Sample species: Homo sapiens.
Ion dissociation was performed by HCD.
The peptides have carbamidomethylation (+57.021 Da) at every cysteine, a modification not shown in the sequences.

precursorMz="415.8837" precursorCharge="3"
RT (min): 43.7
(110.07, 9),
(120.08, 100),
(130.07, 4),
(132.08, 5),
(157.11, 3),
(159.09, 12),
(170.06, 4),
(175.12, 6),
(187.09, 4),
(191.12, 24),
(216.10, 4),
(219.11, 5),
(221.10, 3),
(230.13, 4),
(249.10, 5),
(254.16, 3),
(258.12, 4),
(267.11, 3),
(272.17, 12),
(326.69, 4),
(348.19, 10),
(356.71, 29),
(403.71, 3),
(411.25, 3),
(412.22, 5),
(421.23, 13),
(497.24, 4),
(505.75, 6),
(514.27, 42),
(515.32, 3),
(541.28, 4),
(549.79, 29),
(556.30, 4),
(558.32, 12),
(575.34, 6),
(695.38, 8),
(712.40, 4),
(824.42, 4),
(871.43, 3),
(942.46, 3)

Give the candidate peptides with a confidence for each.
FAWEHFRPR
Reliability: 99%

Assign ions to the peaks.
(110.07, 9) [imm H],
(120.08, 100) [imm F],
(130.07, 4) [unassigned],
(132.08, 5) [unassigned],
(157.11, 3) [y1-H2O],
(159.09, 12) [imm W],
(170.06, 4) [unassigned],
(175.12, 6) [y1],
(187.09, 4) [unassigned],
(191.12, 24) [a2],
(216.10, 4) [unassigned],
(219.11, 5) [b2],
(221.10, 3) [unassigned],
(230.13, 4) [internal AW-CO],
(249.10, 5) [internal EH-H2O],
(254.16, 3) [y2-H2O],
(258.12, 4) [internal AW],
(267.11, 3) [internal EH],
(272.17, 12) [y2],
(326.69, 4) [unassigned],
(348.19, 10) [y5-NH3++],
(356.71, 29) [y5++],
(403.71, 3) [unassigned],
(411.25, 3) [y3-NH3],
(412.22, 5) [y6-H2O++],
(421.23, 13) [y6++],
(497.24, 4) [unassigned],
(505.75, 6) [y7-NH3++],
(514.27, 42) [y7++],
(515.32, 3) [unassigned],
(541.28, 4) [y8-NH3++],
(549.79, 29) [y8++],
(556.30, 4) [unassigned],
(558.32, 12) [y4-NH3],
(575.34, 6) [y4],
(695.38, 8) [y5-NH3],
(712.40, 4) [y5],
(824.42, 4) [y6-NH3],
(871.43, 3) [unassigned],
(942.46, 3) [unassigned]